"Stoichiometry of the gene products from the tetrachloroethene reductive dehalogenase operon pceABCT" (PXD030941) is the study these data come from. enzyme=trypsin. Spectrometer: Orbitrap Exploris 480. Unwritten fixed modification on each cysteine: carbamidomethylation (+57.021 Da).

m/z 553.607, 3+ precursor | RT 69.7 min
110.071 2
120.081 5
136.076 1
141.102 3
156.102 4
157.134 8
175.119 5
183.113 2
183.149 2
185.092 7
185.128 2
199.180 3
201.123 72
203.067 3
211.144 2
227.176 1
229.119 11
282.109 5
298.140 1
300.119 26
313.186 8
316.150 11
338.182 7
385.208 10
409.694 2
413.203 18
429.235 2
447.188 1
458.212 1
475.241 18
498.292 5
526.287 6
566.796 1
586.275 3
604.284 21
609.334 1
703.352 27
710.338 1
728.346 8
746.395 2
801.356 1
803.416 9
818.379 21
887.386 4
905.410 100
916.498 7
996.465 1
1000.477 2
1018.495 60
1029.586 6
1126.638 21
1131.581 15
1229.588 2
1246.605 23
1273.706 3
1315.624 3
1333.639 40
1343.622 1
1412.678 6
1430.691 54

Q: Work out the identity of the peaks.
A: 175.119 y1, 338.182 y2, 475.241 y3, 604.284 y4, 703.352 y5, 818.379 y6, 409.694 y6²⁺, 905.410 y7, 1018.495 y8, 1131.581 y9, 1246.605 y10, 1333.639 y11, 1430.691 y12, 229.119 b2, 413.203 b4, 458.212 y3-NH3, 586.275 y4-H2O, 801.356 y6-NH3, 1000.477 y8-H2O, 1229.588 y10-NH3, 1315.624 y11-H2O, 1412.678 y12-H2O, 201.123 a2, 385.208 a4, 183.149 int IP-CO, 185.092 int PS, 199.180 int LL-CO, 203.067 int SD, 211.144 int IP, 227.176 int LL, 282.109 int PSD-H2O, 298.140 int SDL-H2O, 300.119 int PSD, 316.150 int SDL, 429.235 int SDLL, 526.287 int PSDLL, 110.071 Imm-H, 136.076 Imm-Y

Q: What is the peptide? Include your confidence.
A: DIPSDLLSDVEHYR (0.99)

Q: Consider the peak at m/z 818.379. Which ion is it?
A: The m/z 818.379 peak is y6, meaning the last 6 residues (DVEHYR), charge 1+.

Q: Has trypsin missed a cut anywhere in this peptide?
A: It has none.

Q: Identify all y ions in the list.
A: y1, y2, y3, y4, y5, y6, y7, y8, y9, y10, y11 and y12.